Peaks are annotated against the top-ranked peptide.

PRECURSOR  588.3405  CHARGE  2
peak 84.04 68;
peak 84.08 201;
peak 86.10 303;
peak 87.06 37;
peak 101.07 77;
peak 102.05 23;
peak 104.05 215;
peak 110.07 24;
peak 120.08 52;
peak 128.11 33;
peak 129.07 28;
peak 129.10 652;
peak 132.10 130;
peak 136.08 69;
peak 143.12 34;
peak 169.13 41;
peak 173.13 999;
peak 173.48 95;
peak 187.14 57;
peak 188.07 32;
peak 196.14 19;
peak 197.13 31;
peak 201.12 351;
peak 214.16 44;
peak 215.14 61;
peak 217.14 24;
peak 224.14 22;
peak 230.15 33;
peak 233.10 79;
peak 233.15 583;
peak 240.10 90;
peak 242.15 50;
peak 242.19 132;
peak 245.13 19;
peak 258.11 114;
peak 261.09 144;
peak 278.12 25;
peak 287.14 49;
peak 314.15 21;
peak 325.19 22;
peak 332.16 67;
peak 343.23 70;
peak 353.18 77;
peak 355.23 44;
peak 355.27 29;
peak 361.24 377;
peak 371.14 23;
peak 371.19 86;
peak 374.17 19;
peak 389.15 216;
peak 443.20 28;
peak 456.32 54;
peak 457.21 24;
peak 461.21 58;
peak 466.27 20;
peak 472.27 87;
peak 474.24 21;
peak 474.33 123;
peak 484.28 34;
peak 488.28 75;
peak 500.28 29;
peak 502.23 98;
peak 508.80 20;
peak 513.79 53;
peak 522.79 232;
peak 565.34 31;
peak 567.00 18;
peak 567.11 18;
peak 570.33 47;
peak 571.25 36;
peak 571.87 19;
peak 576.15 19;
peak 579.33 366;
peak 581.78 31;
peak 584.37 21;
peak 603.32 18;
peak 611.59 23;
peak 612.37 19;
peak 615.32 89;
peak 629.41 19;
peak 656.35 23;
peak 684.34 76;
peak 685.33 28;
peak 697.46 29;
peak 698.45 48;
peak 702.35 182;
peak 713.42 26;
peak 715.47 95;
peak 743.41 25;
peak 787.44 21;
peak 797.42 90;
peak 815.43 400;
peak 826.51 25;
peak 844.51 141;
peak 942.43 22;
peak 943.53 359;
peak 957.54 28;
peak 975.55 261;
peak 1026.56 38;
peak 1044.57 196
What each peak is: 132.10 is y1 +L | 233.15 is y2 +T | 361.24 is y3 +K | 474.33 is y4 +L | 715.47 is y6 +QL | 844.51 is y7 +E | 975.55 is y8 +M | 488.28 is y8 2+ | 201.12 is b2 +SL | 332.16 is b3 +M | 461.21 is b4 +E | 702.35 is b6 +QL | 815.43 is b7 +L | 943.53 is b8 +K | 472.27 is b8 2+ | 1044.57 is b9 +T | 522.79 is b9 2+ | 215.14 is y2-H2O | 343.23 is y3-H2O | 456.32 is y4-H2O | 697.46 is y6-H2O | 698.45 is y6-NH3 | 826.51 is y7-H2O | 957.54 is y8-H2O | 314.15 is b3-H2O | 443.20 is b4-H2O | 571.25 is b5-H2O | 684.34 is b6-H2O | 685.33 is b6-NH3 | 797.42 is b7-H2O | 1026.56 is b9-H2O | 513.79 is b9-H2O 2+ | 173.13 is a2 | 787.44 is a7 | 579.33 is p-H2O 2+ | 214.16 is internal QL-CO | 217.14 is internal LM-CO | 230.15 is internal KT | 233.10 is internal ME-CO | 240.10 is internal EQ-H2O | 242.15 is internal QL | 242.19 is internal LK | 245.13 is internal LM | 258.11 is internal EQ | 261.09 is internal ME | 353.18 is internal EQL-H2O | 355.23 is internal QLL | 355.27 is internal LLK | 371.14 is internal MEQ-H2O | 371.19 is internal EQL | 374.17 is internal LME | 389.15 is internal MEQ | 484.28 is internal EQLL | 502.23 is internal LMEQ | 84.04 is imm E-H2O | 84.08 is imm K-NH3 | 86.10 is imm L/I | 101.07 is imm Q | 102.05 is imm E | 104.05 is imm M
Matches:
1. SLMEQLLKTL (0.99)
Elemental formula: C52H94N12O16S | Bonds covered: 7 of 9 | Protein: Nucleoporin NUP188 (NUP188, Q5SRE5) | Protein positions: 1402-1411 | Order not fixed by the main ion series: S1-L2, Q5-L6

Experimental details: Biological source: Homo sapiens. Keep in mind that nobody digested this sample with a protease before measuring it. Run on Orbitrap Fusion, fragmented with HCD.